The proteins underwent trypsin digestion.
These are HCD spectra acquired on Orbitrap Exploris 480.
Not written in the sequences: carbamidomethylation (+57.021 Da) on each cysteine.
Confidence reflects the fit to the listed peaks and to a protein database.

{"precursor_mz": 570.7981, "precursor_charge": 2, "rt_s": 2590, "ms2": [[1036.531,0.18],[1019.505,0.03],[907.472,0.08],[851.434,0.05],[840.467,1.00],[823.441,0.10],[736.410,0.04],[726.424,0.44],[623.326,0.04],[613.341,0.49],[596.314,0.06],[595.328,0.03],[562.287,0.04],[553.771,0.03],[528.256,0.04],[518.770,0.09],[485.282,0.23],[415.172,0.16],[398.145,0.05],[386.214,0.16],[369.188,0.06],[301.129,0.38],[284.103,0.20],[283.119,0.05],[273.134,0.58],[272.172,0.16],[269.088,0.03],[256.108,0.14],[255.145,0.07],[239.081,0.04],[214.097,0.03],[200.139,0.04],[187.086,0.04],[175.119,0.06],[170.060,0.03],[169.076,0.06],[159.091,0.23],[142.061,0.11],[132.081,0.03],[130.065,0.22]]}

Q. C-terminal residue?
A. It is arginine (R).

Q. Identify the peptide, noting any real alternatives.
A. NWNIQVNPR 99%

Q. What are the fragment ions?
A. 159.091 is imm W, 175.119 is y1, 255.145 is y2-NH3, 272.172 is y2, 273.134 is a2, 283.119 is b2-H2O, 284.103 is b2-NH3, 301.129 is b2, 369.188 is y3-NH3, 386.214 is y3, 398.145 is b3-NH3, 415.172 is b3, 485.282 is y4, 528.256 is b4, 562.287 is prec-NH3²⁺, 596.314 is y5-NH3, 613.341 is y5, 726.424 is y6, 823.441 is y7-NH3, 840.467 is y7

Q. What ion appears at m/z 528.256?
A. m/z 528.256 is b4: the first 4 residues (NWNI), charge 1+.

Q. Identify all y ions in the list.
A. y1, y2, y3, y4, y5, y6 and y7.